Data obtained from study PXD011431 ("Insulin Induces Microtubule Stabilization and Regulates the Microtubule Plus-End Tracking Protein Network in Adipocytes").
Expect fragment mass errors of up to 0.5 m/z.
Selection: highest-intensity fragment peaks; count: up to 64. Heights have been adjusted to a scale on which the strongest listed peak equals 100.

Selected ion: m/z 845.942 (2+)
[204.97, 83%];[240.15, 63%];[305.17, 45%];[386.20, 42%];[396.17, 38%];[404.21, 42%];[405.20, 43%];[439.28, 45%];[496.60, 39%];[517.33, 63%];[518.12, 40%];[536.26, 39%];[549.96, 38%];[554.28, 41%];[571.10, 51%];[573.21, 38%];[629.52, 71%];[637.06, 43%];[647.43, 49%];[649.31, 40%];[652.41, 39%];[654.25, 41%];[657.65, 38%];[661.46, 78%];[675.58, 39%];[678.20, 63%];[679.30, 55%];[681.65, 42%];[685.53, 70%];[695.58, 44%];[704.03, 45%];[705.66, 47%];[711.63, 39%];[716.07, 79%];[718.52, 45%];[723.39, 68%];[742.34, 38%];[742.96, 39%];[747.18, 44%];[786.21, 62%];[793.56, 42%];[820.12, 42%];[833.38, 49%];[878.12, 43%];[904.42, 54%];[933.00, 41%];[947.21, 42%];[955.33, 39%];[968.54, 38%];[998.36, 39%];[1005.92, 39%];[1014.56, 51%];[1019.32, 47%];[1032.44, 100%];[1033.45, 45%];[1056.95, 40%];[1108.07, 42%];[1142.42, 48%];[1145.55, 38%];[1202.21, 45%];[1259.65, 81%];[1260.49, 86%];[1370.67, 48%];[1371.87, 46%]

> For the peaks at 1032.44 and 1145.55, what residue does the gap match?
That is a gap of 113.11, so it matches leucine or isoleucine (L/I) (residue mass 113.08).

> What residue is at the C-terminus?
Lysine, written K.

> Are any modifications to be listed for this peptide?
Yes, record oxidation on M2.

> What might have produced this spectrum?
{"GM(ox)VQGGLGATQSALVGTK": "confident, 99%"}

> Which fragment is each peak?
{"b2": 204.97, "y3": 305.17, "y4": 404.21, "y5": 517.33, "y12^2": 573.21, "y9": 904.42, "b11-18": 998.36, "y11": 1032.44, "y11 13C": 1033.45, "y12": 1145.55, "y14": 1259.65}

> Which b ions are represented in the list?
b2.

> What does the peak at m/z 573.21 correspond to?
m/z 573.21 corresponds to y12^2, i.e. the last 12 residues (LGATQSALVGTK), charge 2+.